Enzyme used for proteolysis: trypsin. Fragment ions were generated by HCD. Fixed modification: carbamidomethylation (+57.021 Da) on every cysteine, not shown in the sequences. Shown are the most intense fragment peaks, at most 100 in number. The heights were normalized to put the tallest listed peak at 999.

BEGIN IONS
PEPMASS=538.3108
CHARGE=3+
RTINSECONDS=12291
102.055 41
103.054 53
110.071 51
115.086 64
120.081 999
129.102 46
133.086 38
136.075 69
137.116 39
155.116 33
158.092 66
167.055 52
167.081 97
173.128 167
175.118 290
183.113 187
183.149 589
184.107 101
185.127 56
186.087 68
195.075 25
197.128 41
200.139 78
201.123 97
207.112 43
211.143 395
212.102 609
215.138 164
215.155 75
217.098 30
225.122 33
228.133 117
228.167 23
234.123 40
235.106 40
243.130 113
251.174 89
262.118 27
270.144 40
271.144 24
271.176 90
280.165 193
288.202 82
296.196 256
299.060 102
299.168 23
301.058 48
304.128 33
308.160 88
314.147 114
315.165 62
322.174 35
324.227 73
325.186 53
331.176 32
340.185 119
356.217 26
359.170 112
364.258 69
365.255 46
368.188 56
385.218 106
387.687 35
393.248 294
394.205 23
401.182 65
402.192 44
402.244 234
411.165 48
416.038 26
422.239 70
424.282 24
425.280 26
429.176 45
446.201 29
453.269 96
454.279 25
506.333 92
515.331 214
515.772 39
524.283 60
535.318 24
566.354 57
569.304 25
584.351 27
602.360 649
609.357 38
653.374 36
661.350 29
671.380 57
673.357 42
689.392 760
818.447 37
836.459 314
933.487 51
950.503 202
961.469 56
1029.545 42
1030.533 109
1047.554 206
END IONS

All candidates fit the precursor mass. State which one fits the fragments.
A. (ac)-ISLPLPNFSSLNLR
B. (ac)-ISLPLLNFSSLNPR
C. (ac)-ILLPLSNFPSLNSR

Option A. The b and y ions that match come to 14 for A, 8 for B and 2 for C.

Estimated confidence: firm, 99%
Peak labels: [(175.118, "y1+"), (288.202, "y2+"), (402.244, "y3+"), (515.331, "y4+"), (602.360, "y5+"), (689.392, "y6+"), (836.459, "y7+"), (950.503, "y8+"), (1047.554, "y9+"), (524.283, "y9++"), (243.130, "b2+"), (356.217, "b3+"), (453.269, "b4+"), (566.354, "b5+"), (158.092, "y1-NH3+"), (271.176, "y2-NH3+"), (385.218, "y3-NH3+"), (584.351, "y5-H2O+"), (671.380, "y6-H2O+"), (818.447, "y7-H2O+"), (1029.545, "y9-H2O+"), (1030.533, "y9-NH3+"), (515.772, "y9-NH3++"), (225.122, "b2-H2O+"), (215.138, "a2+"), (173.128, "int. SL-CO"), (183.113, "int. SL-H2O"), (183.149, "int. LP-CO"), (184.107, "int. PN-CO"), (200.139, "int. LN-CO"), (201.123, "int. SL"), (207.112, "int. FS-CO"), (211.143, "int. LP"), (212.102, "int. PN"), (217.098, "int. FS-H2O"), (228.133, "int. LN"), (234.123, "int. NF-CO"), (235.106, "int. FS"), (262.118, "int. NF"), (315.165, "int. SLN"), (324.227, "int. LPL"), (325.186, "int. LPN"), (359.170, "int. PNF"), (422.239, "int. PLPN"), (446.201, "int. PNFS"), (569.304, "int. PLPNF"), (120.081, "imm(F)")]